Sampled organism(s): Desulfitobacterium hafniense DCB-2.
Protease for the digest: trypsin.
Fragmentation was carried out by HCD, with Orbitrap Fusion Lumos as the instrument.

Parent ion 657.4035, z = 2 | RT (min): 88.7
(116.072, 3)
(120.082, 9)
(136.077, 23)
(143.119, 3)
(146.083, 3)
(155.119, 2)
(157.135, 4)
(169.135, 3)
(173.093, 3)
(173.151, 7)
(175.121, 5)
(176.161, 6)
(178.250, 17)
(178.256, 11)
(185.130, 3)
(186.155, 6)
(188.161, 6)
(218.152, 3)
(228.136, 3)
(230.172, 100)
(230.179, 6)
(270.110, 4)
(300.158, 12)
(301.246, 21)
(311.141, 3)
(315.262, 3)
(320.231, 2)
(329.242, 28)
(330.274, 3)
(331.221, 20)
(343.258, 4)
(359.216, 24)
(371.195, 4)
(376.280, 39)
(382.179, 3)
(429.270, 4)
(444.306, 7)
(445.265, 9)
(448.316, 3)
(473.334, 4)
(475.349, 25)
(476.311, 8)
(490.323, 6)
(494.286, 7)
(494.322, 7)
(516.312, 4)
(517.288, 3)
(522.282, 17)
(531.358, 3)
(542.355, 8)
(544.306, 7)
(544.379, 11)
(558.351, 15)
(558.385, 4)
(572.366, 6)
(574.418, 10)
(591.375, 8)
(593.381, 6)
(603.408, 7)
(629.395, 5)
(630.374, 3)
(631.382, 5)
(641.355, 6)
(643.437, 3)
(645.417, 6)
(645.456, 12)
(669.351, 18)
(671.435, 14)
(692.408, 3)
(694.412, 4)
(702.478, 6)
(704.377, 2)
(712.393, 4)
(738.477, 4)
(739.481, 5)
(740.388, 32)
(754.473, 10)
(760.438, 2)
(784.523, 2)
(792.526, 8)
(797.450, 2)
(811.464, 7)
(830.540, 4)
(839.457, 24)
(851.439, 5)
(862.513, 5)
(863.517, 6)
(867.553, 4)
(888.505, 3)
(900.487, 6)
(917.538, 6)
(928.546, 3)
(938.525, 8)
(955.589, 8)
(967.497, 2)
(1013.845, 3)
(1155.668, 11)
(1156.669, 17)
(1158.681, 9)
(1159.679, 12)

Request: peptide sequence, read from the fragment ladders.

The neutral mass is 1312.792 Da for the 2+ precursor at m/z 657.4035.

y-ion series, C-terminus onward, starting at 19.018 (water plus a proton):
y1 376.280: +357.262 = K(+229.16)
y2 475.349: +99.069 = V
y3 574.418: +99.069 = V
y4 645.456: +71.038 = A
y5 792.526: +147.070 = F
y6 955.589: +163.063 = Y
Mass difference, last y ion to MH+: 358.21 = E with the terminal +229.16

The b-ion series, read from the N-terminus, with a start of 1.007 (one proton):
b1 359.216: +358.209 = E with the terminal +229.16
b2 522.282: +163.066 = Y
b3 669.351: +147.069 = F
b4 740.388: +71.037 = A
b5 839.457: +99.069 = V
b6 938.525: +99.068 = V
Gap from the last b ion to MH+ - H2O: 357.26 = K(+229.16)

Peptide match [TMT6plex]-EYFAVVK[TMT6plex]; calc. mass 1312.780 Da.

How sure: almost certain
Peak identities:
| m/z | ion |
|---|---|
| 230.172 | tag ion |
| 376.280 | y1 |
| 740.388 | b4 |
| 475.349 | y2 |
| 359.216 | b1 |
| 839.457 | b5 |
| 136.077 | immonium Y |
| 331.221 | a1 |
| 669.351 | b3 |
| 522.282 | b2 |
| 645.456 | y4 |
| 574.418 | y3 |
| 120.082 | immonium F |
| 955.589 | y6 |
| 792.526 | y5 |
| 938.525 | b6 |
| 494.286 | a2 |
| 811.464 | a5 |
| 641.355 | a3 |
| 712.393 | a4 |
| 382.179 | int. YFA |